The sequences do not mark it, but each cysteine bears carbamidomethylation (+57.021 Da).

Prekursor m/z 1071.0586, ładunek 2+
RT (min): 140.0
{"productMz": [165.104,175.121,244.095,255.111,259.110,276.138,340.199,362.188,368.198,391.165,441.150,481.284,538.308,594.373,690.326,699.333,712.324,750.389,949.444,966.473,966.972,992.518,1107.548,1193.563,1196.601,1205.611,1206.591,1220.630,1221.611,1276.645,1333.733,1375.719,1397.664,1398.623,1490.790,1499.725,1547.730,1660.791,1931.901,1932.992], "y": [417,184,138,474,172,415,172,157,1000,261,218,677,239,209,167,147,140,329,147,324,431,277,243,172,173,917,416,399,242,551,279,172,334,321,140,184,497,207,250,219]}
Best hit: VLYFGDHLYSDLADLMLR (60%); another sequence or form (40%)
Measured neutral mass: 2140.103 Da
Identified fragments: 175.121: y(1), 1196.601: y(10)

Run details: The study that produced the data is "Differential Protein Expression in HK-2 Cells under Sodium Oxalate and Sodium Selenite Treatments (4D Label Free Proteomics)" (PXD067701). Sample from Homo sapiens. The protein sample was treated with trypsin for digestion. Peptides were fragmented with HCD and the spectra were recorded on Q Exactive.